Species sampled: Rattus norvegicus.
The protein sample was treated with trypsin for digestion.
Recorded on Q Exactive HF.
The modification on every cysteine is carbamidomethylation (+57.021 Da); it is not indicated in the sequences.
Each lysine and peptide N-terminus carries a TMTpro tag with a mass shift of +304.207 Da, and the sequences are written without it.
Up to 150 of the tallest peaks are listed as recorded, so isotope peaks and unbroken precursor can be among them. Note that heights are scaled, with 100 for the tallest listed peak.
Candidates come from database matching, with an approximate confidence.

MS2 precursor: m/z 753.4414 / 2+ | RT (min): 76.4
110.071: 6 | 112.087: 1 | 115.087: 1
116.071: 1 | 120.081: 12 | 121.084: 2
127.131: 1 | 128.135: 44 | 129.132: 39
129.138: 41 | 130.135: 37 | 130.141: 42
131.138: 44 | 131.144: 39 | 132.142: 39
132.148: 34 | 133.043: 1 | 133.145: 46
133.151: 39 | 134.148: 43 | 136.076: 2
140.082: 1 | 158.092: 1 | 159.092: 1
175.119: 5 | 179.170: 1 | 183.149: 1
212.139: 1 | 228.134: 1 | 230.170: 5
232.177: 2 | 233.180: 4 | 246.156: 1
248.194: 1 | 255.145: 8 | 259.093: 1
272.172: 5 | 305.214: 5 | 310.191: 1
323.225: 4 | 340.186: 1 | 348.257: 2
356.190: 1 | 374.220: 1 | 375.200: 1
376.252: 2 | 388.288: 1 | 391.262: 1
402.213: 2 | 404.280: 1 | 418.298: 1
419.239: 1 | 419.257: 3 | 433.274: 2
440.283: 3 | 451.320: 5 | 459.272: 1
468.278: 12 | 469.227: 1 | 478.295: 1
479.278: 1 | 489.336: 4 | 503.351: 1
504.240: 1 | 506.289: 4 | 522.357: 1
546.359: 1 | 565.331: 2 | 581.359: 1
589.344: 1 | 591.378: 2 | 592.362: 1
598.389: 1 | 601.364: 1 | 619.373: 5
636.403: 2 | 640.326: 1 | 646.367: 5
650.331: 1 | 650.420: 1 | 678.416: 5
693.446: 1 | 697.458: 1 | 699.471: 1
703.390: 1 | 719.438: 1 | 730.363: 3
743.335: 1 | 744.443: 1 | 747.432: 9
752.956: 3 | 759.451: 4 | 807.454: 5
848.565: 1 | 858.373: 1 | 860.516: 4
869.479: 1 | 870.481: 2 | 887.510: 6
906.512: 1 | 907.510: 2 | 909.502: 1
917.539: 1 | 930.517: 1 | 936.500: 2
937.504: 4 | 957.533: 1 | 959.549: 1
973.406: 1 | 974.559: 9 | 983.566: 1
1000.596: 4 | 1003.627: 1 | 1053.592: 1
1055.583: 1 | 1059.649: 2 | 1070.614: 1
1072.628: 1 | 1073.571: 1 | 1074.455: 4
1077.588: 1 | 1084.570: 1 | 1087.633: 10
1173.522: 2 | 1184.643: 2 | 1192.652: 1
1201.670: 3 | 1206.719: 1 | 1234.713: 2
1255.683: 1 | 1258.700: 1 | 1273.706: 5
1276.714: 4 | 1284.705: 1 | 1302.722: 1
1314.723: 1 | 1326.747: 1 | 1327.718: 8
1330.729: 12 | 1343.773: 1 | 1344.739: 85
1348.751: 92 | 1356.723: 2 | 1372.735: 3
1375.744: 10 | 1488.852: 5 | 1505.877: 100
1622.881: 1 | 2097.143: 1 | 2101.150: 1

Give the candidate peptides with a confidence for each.
NSIQIGGLFPR (confidence 99%)

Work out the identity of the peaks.
1505.877 → precursor
133.145 → reporter
131.138 → reporter
128.135 → reporter
134.148 → reporter
130.141 → reporter
129.138 → reporter
132.142 → reporter
129.132 → reporter
131.144 → reporter
133.151 → reporter
130.135 → reporter
132.148 → reporter
120.081 → imm F
1087.633 → b8
974.559 → b7
747.432 → b4
255.145 → y2-NH3
887.510 → y8
619.373 → b3
305.214 → cleaved tag
175.119 → y1
646.367 → y6
272.172 → y2
506.289 → b2
1000.596 → y9
759.451 → y7
860.516 → b5
419.257 → b1
870.481 → y8-NH3
1234.713 → b9
402.213 → y3-NH3
591.378 → a3
1059.649 → a8
121.084 → imm F isotope
419.239 → y3
917.539 → b6
112.087 → imm R-NH3
589.344 → y5
158.092 → y1-NH3
983.566 → y9-NH3
744.443 → precursor-H2O++
1070.614 → b8-NH3
228.134 → int IGG
356.190 → int QIGG
719.438 → a4
391.262 → a1
375.200 → int GGLF
478.295 → a2
957.533 → b7-NH3
127.131 → reporter
601.364 → b3-H2O
1206.719 → a9

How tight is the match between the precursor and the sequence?
We calculate m/z 753.4416, so the error is -0.3 ppm.

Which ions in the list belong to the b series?
b1, b2, b3, b4, b5, b6, b7, b8 and b9.